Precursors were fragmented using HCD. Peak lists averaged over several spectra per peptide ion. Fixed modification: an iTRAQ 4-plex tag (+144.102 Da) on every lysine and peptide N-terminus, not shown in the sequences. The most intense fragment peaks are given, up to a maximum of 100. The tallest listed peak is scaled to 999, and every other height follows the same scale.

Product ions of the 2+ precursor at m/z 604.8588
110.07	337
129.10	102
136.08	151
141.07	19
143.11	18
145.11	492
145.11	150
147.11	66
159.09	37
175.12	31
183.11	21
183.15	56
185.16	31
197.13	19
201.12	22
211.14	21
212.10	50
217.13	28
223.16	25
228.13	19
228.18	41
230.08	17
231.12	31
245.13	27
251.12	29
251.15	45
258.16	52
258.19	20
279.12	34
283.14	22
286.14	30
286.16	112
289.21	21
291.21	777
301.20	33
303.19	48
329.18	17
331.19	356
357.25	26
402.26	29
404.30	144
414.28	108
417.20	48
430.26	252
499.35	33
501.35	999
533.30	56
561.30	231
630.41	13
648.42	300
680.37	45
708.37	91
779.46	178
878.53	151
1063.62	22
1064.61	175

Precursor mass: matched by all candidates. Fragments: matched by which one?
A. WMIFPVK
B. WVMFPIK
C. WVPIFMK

The peptide is WVMFPIK (B). Looking at matched b and y ions, we get 3 for A, 10 for B and 5 for C.

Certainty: 0.99
Assignments: whole tag at 145.11; immonium W at 159.09; internal PI-CO at 183.15; internal PI at 211.14; internal FP-CO at 217.13; internal VM at 231.12; internal FP at 245.13; internal MF-CO at 251.12; internal MF at 279.12; y1 at 291.21; a1 at 303.19; b1 at 331.19; a2 at 402.26; y2 at 404.30; b2 at 430.26; y3 at 501.35; a3 at 533.30; b3 at 561.30; y4-H2O at 630.41; y4 at 648.42; a4 at 680.37; b4 at 708.37; y5 at 779.46; y6 at 878.53